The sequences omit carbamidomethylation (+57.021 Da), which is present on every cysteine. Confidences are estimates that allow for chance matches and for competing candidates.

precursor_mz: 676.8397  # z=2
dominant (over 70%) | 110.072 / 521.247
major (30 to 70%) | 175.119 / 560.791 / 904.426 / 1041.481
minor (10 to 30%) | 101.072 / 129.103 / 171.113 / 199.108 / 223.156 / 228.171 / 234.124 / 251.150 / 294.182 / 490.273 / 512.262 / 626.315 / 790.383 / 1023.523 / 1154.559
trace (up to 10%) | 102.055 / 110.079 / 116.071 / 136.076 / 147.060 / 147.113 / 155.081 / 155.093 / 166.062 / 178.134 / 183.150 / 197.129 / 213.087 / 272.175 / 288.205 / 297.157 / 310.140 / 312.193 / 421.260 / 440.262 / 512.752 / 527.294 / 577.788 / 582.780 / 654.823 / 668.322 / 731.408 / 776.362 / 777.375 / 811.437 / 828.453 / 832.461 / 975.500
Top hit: TPLHNDNSWIR (prob. 0.99)
PTMs: none
Monoisotopic mass: 1351.6633 Da
Intensity explained: 61%
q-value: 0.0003
Source protein: LIM domain only protein 7 (LMO7, Q8WWI1)
Protein's organism: Homo sapiens
Stretches of unproven order: D6-W9
What each peak is:
110.072 → H immonium
171.113 → a2
175.119 → y1
199.108 → b2
223.156 → internal LH-CO
251.150 → internal LH
288.205 → y2
294.182 → b3-H2O
312.193 → b3
521.247 → y8++
577.788 → y9++
626.315 → y10++
668.322 → prec-NH3++
790.383 → y6
904.426 → y7
1041.481 → y8
1154.559 → y9

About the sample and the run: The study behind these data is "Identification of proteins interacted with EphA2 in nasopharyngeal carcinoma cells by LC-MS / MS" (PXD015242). Sampled organism(s): Homo sapiens. Sample conditions: strain: 5-8F nasopharyngeal carcinoma cell line; material: cell lysate; health: nasopharyngeal carcinoma; extract: anti-EphA2 co-immunoprecipitate, SDS-PAGE in-gel tryptic digest. The protease used was trypsin. These are HCD spectra acquired on Q Exactive.